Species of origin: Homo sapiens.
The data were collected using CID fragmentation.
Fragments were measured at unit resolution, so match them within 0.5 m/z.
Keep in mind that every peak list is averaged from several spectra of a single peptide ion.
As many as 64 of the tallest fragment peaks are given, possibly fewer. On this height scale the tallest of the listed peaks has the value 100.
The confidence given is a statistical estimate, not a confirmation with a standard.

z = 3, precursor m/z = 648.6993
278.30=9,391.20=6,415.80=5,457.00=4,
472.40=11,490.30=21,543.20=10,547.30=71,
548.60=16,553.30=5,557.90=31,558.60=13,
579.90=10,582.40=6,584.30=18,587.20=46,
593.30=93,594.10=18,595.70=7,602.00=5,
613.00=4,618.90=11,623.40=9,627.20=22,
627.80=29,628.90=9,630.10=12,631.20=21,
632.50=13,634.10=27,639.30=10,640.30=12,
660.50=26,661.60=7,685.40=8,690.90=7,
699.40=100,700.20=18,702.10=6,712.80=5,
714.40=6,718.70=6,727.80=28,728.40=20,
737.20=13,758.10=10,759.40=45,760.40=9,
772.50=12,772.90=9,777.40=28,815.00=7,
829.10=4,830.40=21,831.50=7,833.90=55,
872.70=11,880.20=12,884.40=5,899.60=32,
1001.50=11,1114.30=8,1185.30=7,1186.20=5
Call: SLAEAASKADGLAVIGVLMK
Confidence: 0.99
Chemical formula: C85H150N22O27S
Calculated mass: 1943.0761 Da
Bond coverage: 14 of 19
From protein: Carbonic anhydrase 1 (CA1, P00915)
Location: 131-150
Stretches of unproven order: S1-L2, A3-E4, K8-G11
Annotated peaks: 278.30 is y2; 391.20 is y3; 490.30 is y4; 543.20 is b6; 547.30 is y5; 557.90 is b12^2+; 558.60 is y11^2+ or y17^3+; 584.30 is b13-H2O^2+; 593.30 is b13^2+; 630.10 is b7; 660.50 is y6; 661.60 is y6 isotope; 699.40 is b15^2+; 737.20 is y15^2+; 759.40 is y7; 760.40 is y7 isotope; 772.50 is y16^2+; 777.40 is b17^2+; 830.40 is y8; 831.50 is y8 isotope; 833.90 is b18^2+; 872.70 is y18^2+; 899.60 is b19^2+; 1001.50 is b11